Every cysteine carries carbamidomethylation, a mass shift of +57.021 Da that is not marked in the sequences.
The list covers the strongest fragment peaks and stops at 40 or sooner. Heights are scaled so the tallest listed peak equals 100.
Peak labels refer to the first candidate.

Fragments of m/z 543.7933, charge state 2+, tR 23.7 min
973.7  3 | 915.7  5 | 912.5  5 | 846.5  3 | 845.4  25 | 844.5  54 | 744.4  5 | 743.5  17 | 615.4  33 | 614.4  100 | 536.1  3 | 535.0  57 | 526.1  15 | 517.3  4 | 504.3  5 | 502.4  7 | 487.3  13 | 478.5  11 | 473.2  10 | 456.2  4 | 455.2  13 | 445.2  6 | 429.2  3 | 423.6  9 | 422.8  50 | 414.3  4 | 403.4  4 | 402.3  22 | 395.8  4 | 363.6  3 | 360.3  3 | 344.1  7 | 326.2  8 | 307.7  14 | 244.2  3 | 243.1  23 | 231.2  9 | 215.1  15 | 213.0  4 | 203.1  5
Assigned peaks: a(2) 215.1, b(2) 243.1, y(5)²⁺ 307.7, b(3)-H2O 326.2, b(3) 344.1, y(3) 402.3, y(3)+i 403.4, y(7)²⁺ 422.8, a(4) 445.2, b(4)-H2O 455.2, b(4)-H2O+i 456.2, b(4) 473.2, y(8)-H2O²⁺ 478.5, y(8)²⁺ 487.3, y(4) 517.3, precursor-H2O²⁺ 535.0, y(5) 614.4, y(5)+i 615.4, y(6) 743.5, y(6)+i 744.4, y(7) 844.5, y(7)+i 845.4, b(8) 912.5
Best candidate: LETEPDKVR
How sure: confident
Lower-ranked matches: nothing close
Mods: none; Chemical formula: C46H79N13O17; Calculated mass: 1085.5717 Da; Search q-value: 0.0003; Measured neutral mass: 1085.572 Da; Order not fixed by the main ion series: K7-V8

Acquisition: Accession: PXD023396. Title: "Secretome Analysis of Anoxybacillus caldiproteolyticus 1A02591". Source organism: Thermaerobacillus caldiproteolyticus. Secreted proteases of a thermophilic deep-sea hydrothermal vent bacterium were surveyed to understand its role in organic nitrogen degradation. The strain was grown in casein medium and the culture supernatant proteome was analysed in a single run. Experimental condition: strain: 1A02591; material: culture supernatant (secretome); medium: casein medium (0.3% casein, 0.2% yeast extract, artificial seawater, pH 7.5); time: 12 h growth at 55°C; extract: TCA/acetone precipitated proteins, trypsin digest; genome: JAEILW000000000. For digestion, trypsin was used. Instrument = LTQ Orbitrap Elite; fragmentation = CID. The fragment scans are low resolution (about ±0.5 m/z).